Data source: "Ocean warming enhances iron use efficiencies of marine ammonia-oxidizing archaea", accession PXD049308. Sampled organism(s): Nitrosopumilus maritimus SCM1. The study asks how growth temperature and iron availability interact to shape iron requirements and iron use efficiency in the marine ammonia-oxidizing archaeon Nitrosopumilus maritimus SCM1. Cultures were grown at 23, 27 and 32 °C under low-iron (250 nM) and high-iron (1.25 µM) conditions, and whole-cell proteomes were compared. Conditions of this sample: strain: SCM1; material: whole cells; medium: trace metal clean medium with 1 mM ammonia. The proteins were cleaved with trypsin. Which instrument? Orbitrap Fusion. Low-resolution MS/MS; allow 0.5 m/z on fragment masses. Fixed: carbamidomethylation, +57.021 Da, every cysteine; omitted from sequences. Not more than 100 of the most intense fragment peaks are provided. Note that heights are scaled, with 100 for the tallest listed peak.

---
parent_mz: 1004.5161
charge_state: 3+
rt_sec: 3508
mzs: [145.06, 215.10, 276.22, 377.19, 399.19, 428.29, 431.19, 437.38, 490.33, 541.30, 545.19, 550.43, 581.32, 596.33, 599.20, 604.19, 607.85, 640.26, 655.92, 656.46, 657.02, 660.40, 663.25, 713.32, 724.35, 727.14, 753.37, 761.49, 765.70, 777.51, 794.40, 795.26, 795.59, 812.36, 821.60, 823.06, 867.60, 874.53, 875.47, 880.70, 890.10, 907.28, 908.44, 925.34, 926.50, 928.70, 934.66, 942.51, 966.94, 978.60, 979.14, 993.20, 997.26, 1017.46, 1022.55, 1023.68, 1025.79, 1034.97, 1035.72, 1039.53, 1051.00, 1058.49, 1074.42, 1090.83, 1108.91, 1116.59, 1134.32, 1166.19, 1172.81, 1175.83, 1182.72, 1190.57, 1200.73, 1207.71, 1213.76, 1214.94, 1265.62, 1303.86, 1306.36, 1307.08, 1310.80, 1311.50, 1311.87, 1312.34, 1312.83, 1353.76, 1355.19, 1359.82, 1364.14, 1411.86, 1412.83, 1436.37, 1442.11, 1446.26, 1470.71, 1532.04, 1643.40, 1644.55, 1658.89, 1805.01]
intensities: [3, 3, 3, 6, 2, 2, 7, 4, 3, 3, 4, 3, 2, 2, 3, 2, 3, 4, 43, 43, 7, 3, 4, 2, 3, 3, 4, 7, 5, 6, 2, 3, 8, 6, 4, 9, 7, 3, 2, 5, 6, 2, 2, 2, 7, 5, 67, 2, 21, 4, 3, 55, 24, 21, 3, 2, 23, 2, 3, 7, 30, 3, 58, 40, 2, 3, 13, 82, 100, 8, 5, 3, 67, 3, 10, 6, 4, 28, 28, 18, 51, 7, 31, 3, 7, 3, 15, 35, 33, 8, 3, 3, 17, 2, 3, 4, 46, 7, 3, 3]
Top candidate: TAPDDVNVINPAFDMTPPELITGIITEK (very likely, 90%)
Mods: none; Elemental formula: C134H215N31O45S; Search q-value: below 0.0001; Source protein: Putative methylthioribose-1-phosphate isomerase (Nmar_0169, A9A1U4); Protein positions: 299-326; Observed mass: 3010.526 Da; Residues the ladder does not order: T1-V6, P11-A12, F13-M15, E19-L20, G23-I24, E27-K28
Ion assignments: 145.06 (a_2), 276.22 (y_2), 377.19 (y_3), 490.33 (y_4), 581.32 (b_6-H2O), 599.20 (b_6), 655.92 (y_12 2+), 660.40 (y_6), 713.32 (b_7), 761.49 (y_7), 794.40 (b_8-H2O), 812.36 (b_8), 874.53 (y_8), 875.47 (y_8 isotope), 908.44 (b_9-NH3), 925.34 (b_9), 1022.55 (b_10-NH3), 1023.68 (b_10-NH3 isotope), 1039.53 (b_10), 1116.59 (y_10), 1190.57 (b_12-NH3), 1213.76 (y_11), 1214.94 (y_11 isotope), 1310.80 (y_12), 1359.82 (b_26-H2O 2+), 1411.86 (y_13), 1412.83 (y_13 isotope), 1805.01 (y_16)